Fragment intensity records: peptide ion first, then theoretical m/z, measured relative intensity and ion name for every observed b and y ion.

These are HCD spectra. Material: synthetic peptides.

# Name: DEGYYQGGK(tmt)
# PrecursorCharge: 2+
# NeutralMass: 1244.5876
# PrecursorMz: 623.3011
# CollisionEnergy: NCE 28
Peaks
490.32 -> 100 y3; 618.38 -> 60 y4; 781.44 -> 50 y5; 302.10 -> 37 b3
465.16 -> 28 b4; 433.30 -> 20 y2; 245.08 -> 15 b2; 391.22 -> 10 y5++
628.22 -> 8 b5; 376.28 -> 6 y1; 756.28 -> 6 b6
//

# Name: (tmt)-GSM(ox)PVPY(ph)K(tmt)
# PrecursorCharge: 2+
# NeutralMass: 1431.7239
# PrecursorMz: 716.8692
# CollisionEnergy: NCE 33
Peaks
717.38 -> 100 b5; 716.36 -> 10 y3; 374.22 -> 3 b2; 521.26 -> 3 b3
287.19 -> 2 b1; 376.28 -> 2 y1; 912.48 -> 2 y5
//

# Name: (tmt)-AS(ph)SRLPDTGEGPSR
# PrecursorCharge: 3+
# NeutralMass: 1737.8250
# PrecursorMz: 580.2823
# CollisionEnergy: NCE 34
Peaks
703.34 -> 100 y7; 636.32 -> 98 y12++; 356.17 -> 76 b4++; 416.23 -> 68 y4
915.42 -> 67 y9; 175.12 -> 50 y1; 518.75 -> 36 b7++; 412.72 -> 31 b5++
458.21 -> 23 y9++; 1028.50 -> 22 y10; 602.29 -> 19 y6; 662.31 -> 15 b10++
468.21 -> 11 b2; 690.82 -> 11 b11++; 301.21 -> 10 b1; 818.36 -> 9 y8
545.27 -> 7 y5; 592.80 -> 7 y11++; 359.20 -> 6 y3; 597.79 -> 6 b9++
514.75 -> 4 y10++; 824.42 -> 3 b5
//

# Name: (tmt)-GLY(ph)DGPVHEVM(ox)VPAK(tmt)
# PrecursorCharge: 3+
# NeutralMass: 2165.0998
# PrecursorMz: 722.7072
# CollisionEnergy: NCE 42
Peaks
544.37 -> 100 y3; 376.28 -> 62 y1; 1011.47 -> 38 b7; 815.35 -> 33 b5
758.33 -> 28 b4; 639.29 -> 25 b9++; 574.77 -> 23 b8++; 447.31 -> 15 y2
643.43 -> 12 y4; 400.28 -> 11 b2; 912.41 -> 7 b6; 287.19 -> 5 b1
643.31 -> 5 b3; 889.54 -> 5 y6; 688.83 -> 4 b10++
//

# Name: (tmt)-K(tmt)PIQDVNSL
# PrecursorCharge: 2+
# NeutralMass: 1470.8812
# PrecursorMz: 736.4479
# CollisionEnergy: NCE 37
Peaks
520.83 -> 100 b5++; 627.38 -> 28 b7++; 587.43 -> 20 b1; 570.36 -> 16 b6++
463.32 -> 8 b4++; 670.90 -> 8 b8++; 1040.65 -> 8 b5; 219.13 -> 4 y2
797.56 -> 2 b3; 925.62 -> 2 b4; 1139.72 -> 2 b6; 333.18 -> 1 y3
1253.76 -> 1 b7
//

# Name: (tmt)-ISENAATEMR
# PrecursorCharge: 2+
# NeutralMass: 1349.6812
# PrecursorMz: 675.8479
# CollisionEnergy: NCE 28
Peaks
306.16 -> 100 y2; 1045.54 -> 43 b8; 343.25 -> 38 b1; 1008.44 -> 30 y9
175.12 -> 27 y1; 815.45 -> 15 b6; 792.37 -> 13 y7; 559.33 -> 12 b3
744.41 -> 9 b5; 916.49 -> 9 b7; 673.37 -> 8 b4; 1176.58 -> 8 b9
430.29 -> 6 b2; 678.32 -> 5 y6; 607.29 -> 4 y5; 921.41 -> 4 y8
536.25 -> 3 y4; 435.20 -> 1 y3
//

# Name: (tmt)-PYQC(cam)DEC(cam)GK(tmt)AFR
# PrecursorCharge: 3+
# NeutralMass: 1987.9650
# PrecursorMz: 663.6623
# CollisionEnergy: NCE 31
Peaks
548.79 -> 100 y7++; 893.40 -> 56 b5; 907.93 -> 28 b11++; 175.12 -> 22 y1
484.27 -> 22 y6++; 834.40 -> 17 b10++; 490.29 -> 11 b2; 618.34 -> 11 b3
798.88 -> 11 b9++; 1022.45 -> 11 b6; 686.32 -> 6 y9++; 831.88 -> 6 y11++
//

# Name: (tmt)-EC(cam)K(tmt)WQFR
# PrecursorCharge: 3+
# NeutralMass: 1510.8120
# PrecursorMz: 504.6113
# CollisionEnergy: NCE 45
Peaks
175.12 -> 100 y1; 438.75 -> 35 b3++; 359.21 -> 26 b1; 519.24 -> 15 b2
322.19 -> 14 y2; 636.33 -> 13 y4; 450.25 -> 11 y3; 531.79 -> 8 b4++
577.31 -> 4 y6++; 595.82 -> 4 b5++; 669.36 -> 3 b6++
//

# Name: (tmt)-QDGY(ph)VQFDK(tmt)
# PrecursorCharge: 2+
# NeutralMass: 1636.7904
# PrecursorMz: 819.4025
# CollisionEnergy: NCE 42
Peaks
376.28 -> 100 y1; 473.26 -> 68 b2; 358.23 -> 45 b1; 530.28 -> 25 b3
773.31 -> 22 b4; 491.30 -> 19 y2; 638.37 -> 17 y3; 766.43 -> 12 y4
872.38 -> 7 b5; 865.50 -> 6 y5; 1000.43 -> 6 b6; 1165.55 -> 4 y7
1262.53 -> 4 b8; 1280.58 -> 3 y8; 1147.50 -> 2 b7
//

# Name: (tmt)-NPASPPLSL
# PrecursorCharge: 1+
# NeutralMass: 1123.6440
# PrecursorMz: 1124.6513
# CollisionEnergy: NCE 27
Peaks
599.34 -> 100 b4; 526.32 -> 74 y5; 781.45 -> 25 y8; 512.30 -> 23 b3
344.21 -> 22 b1; 906.52 -> 14 b7; 993.56 -> 12 b8; 613.36 -> 5 y6
441.27 -> 3 b2; 696.39 -> 3 b5; 429.27 -> 2 y4
//

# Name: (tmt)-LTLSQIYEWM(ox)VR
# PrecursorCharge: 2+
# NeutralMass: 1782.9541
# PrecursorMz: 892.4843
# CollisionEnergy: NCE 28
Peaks
343.25 -> 100 b1; 607.30 -> 53 y4; 557.39 -> 49 b3; 444.30 -> 48 b2
1177.67 -> 45 b8; 885.56 -> 44 b6; 175.12 -> 41 y1; 772.48 -> 34 b5
644.42 -> 28 b4; 899.41 -> 25 y6; 1441.71 -> 21 y11; 1048.62 -> 18 b7
1227.58 -> 17 y9; 274.19 -> 11 y2; 1340.67 -> 11 y10; 1012.49 -> 10 y7
1363.75 -> 9 b9; 736.34 -> 8 y5; 1140.55 -> 7 y8; 421.22 -> 6 y3
//

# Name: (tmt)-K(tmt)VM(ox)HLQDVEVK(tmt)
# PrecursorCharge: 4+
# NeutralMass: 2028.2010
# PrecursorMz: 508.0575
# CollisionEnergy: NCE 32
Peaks
442.92 -> 100 b7+++; 604.39 -> 57 y3; 376.28 -> 56 y1; 475.34 -> 55 y2
485.80 -> 44 b4++; 663.88 -> 39 b7++; 542.34 -> 23 b5++; 404.58 -> 19 b6+++
818.48 -> 15 y5; 518.96 -> 13 b9+++; 475.95 -> 12 b8+++; 777.94 -> 11 b9++
703.46 -> 10 y4; 606.37 -> 9 b6++; 713.42 -> 9 b8++; 324.20 -> 7 b4+++
361.90 -> 6 b5+++; 417.27 -> 6 b3++; 238.18 -> 3 y2++; 946.54 -> 3 y6
343.75 -> 1 b2++
//